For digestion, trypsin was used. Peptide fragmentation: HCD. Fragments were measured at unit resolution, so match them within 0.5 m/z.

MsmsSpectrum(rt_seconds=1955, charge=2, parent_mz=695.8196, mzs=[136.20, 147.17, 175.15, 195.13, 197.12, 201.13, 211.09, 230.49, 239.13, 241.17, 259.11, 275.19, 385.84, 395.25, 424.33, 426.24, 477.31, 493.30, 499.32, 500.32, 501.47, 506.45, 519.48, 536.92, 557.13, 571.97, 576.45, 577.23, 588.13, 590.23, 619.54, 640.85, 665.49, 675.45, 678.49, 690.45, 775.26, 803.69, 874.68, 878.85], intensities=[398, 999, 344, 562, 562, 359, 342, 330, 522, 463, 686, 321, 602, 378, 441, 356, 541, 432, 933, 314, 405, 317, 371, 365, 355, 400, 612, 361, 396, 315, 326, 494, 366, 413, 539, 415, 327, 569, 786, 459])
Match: EEEEAQVTDNVK, probability 99%
PTMs: none | Chemical formula: C56H91N15O26 | Bond coverage: 6 of 11 | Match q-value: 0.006 | From protein: Ferredoxin/ferredoxin--NADP reductase, putative (DR_0496, Q9RX19) | Measured neutral mass: 1389.625 Da | Order not shown by the fragments: T8-V11
Ions assigned: 147.17 [y1]; 241.17 [b2-H2O]; 259.11 [b2]; 499.32 [b4-H2O]; 500.32 [b4-H2O M+1]; 576.45 [y5]; 588.13 [b5]; 675.45 [y6]; 803.69 [y7]; 874.68 [y8]